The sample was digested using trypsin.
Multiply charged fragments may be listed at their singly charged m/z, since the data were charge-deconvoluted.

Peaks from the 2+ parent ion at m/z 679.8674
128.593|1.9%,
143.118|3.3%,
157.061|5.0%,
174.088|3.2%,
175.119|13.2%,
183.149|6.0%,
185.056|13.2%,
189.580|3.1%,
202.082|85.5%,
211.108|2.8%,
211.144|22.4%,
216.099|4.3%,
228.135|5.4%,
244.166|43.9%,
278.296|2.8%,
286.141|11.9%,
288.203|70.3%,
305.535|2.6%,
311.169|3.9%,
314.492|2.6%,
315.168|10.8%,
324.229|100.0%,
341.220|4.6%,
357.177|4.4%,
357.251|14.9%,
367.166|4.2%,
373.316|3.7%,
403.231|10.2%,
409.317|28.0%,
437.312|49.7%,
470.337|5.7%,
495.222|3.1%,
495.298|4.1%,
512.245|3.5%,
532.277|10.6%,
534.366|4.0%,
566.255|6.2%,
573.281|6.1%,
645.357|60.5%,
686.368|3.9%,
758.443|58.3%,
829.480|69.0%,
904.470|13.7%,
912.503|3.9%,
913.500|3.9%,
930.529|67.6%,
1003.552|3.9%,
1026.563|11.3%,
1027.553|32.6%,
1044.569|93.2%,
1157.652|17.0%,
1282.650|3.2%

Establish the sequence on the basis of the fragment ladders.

Precursor neutral mass is 1357.720 Da (m/z 679.8674, charge state 2+).

The y ions, taken from the C-terminus, build up from water plus a proton (19.018):
y1 175.119: +156.101 = R
y2 288.203: +113.084 = L/I
y3 403.231: +115.028 = D
y4 532.277: +129.046 = E
y5 645.357: +113.080 = L/I
y6 758.443: +113.086 = L/I
y7 829.480: +71.037 = A
y8 930.529: +101.049 = T
y9 1044.569: +114.040 = N
y10 1157.652: +113.083 = L/I
Subtracting the last y ion from MH+: 201.08 = a mass that would fit N + S

We read the b series from the N-terminus, starting from a proton (1.007):
b2 202.082: +201.075 = a mass that would fit N + S
b3 315.168: +113.086 = L/I

Reading, N- to C-terminus: [gap 201.075]LNTALLEDLR (unresolved stretches are given as masses). L stands for leucine or isoleucine, which have the same mass.

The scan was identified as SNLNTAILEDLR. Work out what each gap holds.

- SN: calculated 201.075, observed 201.075
The whole peptide comes to 1357.720 Da, against 1357.720 measured.

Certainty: 99%
Assignments: {"y9": 1044.569, "b2": 202.082, "y2": 288.203, "y7": 829.480, "y8": 930.529, "y5": 645.357, "y6": 758.443, "y9-NH3": 1027.553, "y10": 1157.652, "b2-NH3": 185.056, "y1": 175.119, "y9-H2O": 1026.563, "b3": 315.168, "y4": 532.277, "y3": 403.231, "internal NL": 228.135, "internal NT": 216.099, "y8-NH3": 913.500, "b5-H2O": 512.245, "a2": 174.088}